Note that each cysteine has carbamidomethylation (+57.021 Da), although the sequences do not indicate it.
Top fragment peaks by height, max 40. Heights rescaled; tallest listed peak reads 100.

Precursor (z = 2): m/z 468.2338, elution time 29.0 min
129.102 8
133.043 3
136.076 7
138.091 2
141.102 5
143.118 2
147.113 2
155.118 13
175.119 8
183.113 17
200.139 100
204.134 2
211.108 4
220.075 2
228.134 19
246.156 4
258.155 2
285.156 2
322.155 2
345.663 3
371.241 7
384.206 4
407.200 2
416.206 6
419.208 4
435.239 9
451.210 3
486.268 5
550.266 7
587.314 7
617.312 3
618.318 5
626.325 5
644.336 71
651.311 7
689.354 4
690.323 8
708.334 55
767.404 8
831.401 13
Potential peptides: {"NLGTDLM(ox)R": "almost certain"}
Modifications: oxidation on M7 | Calculated mass: 934.4542 Da | Mass error: -1.2 ppm | Matched intensity: 71% | Protein match: Integrin beta (LOC127368572, A0A8P4KS23) | Location: 179-186 | Protein's organism: Dicentrarchus labrax | Neutral mass: 934.453 Da | Order not fixed by the main ion series: N1-L2
Peak assignments:
129.102 8 ?
133.043 3 ?
136.076 7 ?
138.091 2 ?
141.102 5 ?
143.118 2 ?
147.113 2 ?
155.118 13 ?
175.119 8 y1
183.113 17 ?
200.139 100 a2
204.134 2 ?
211.108 4 b2-NH3
220.075 2 ?
228.134 19 b2
246.156 4 ?
258.155 2 y2-CH4SO
285.156 2 b3
322.155 2 y2
345.663 3 y6-H2O^2+
371.241 7 y3-CH4SO
384.206 4 ?
407.200 2 ?
416.206 6 ?
419.208 4 ?
435.239 9 y3
451.210 3 ?
486.268 5 y4-CH4SO
550.266 7 y4
587.314 7 y5-CH4SO
617.312 3 ?
618.318 5 ?
626.325 5 ?
644.336 71 y6-CH4SO
651.311 7 y5
689.354 4 ?
690.323 8 y6-H2O
708.334 55 y6
767.404 8 ?
831.401 13 ?

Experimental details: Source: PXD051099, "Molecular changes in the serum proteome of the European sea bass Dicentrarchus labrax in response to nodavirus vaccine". The sample originates from Dicentrarchus labrax. The sample: material: blood serum. The digestion used trypsin. These spectra were measured on Orbitrap Exploris 480.